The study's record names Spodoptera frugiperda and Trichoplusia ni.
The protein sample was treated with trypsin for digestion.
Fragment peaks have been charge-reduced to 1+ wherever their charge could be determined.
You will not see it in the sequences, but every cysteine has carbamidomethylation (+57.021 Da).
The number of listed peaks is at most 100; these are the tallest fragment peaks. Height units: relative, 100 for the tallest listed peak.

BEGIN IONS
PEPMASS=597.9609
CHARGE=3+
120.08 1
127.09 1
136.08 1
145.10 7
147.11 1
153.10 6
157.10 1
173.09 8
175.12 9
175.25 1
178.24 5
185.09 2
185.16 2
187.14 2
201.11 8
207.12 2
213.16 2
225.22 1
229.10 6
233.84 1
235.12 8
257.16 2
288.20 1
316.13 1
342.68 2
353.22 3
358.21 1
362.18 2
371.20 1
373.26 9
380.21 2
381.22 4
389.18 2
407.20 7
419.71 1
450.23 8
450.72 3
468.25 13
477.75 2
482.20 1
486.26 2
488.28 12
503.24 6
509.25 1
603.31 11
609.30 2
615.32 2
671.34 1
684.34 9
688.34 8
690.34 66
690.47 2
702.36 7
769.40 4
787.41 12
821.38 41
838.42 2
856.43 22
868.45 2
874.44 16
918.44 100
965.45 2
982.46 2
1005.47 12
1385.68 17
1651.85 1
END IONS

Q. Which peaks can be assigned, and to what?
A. 175.12 [y1]; 373.26 [y3]; 488.28 [y4]; 603.31 [y5]; 690.34 [y6]; 821.38 [y7]; 918.44 [y8]; 1005.47 [y9]; 503.24 [y9++]; 1385.68 [y13]; 173.09 [b2]; 407.20 [b4]; 688.34 [b7]; 787.41 [b8]; 874.44 [b9]; 486.26 [b10++]; 257.16 [y2-NH3]; 450.72 [y8-H2O++]; 684.34 [y13-H2O++]; 769.40 [b8-H2O]; 856.43 [b9-H2O]; 145.10 [a2]; 157.10 [int. PS-CO]; 185.09 [int. PS]; 201.11 [int. PM-CO]; 207.12 [int. PH-CO]; 229.10 [int. PM]; 235.12 [int. PH]; 316.13 [int. SPM]; 381.22 [int. PPSV]; 468.25 [int. PPSVS]

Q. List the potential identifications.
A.
1) ATPHPPSVSPMSDDVVR, 99%